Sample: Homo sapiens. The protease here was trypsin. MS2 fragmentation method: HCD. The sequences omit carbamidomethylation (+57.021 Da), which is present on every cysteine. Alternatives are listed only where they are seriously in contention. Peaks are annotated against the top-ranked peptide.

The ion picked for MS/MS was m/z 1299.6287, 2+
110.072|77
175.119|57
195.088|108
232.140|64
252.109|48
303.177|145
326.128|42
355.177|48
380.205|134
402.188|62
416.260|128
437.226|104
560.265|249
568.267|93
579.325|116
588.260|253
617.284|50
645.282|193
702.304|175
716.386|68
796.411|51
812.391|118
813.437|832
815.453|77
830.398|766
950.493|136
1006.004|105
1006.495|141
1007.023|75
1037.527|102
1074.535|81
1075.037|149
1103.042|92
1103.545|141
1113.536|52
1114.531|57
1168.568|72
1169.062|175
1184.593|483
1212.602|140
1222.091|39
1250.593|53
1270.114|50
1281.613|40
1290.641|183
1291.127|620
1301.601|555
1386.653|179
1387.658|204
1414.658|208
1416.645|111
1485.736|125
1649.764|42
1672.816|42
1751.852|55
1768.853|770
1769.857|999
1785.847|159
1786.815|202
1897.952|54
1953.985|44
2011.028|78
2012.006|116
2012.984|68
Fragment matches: 175.119 [y1 +R], 232.140 [y2 +G], 303.177 [y3 +A], 416.260 [y4 +L], 579.325 [y5 +Y], 716.386 [y6 +H], 813.437 [y7 +P], 950.493 [y8 +H], 1037.527 [y9 +S], 1184.593 [y10 +F], 1386.653 [y12 +SD], 1485.736 [y13 +V], 1768.853 [y15 +PW], 1953.985 [y17 +GK], 1006.004 [y18 2+ +G], 1074.535 [y19 2+ +H], 1103.042 [y20 2+ +G], 1168.568 [y21 2+ +M], 588.260 [b5], 645.282 [b6 +G], 702.304 [b7 +G], 830.398 [b8 +K], 1113.536 [b10 +PW], 1212.602 [b11 +V], 1414.658 [b13 +SD], 796.411 [y7-NH3], 1751.852 [y15-NH3], 812.391 [b8-H2O], 1281.613 [b12-H2O], 560.265 [a5], 617.284 [a6], 1291.127 [precursor-NH3 2+], 195.088 [internal GH], 252.109 [internal GHG], 326.128 [internal MGH], 380.205 [internal HGGK], 110.072 [immonium H], 1075.037 [y19 2+ M+1], 1103.545 [y20 2+ M+1], 1114.531 [b10 M+1], 1169.062 [y21 2+ M+1], 1387.658 [y12 M+1], 1769.857 [y15 M+1]
Proposed peptide: VYMGHGGKPWVSDFSHPHYLAGR
Posterior probability: 99%
Modifications: none; Theoretical neutral mass: 2597.2386 Da; Intensity explained: 79%; Backbone bonds with an ion: 19 of 22; Source protein: Cytosolic non-specific dipeptidase (CNDP2, Q96KP4); Residues: 376-398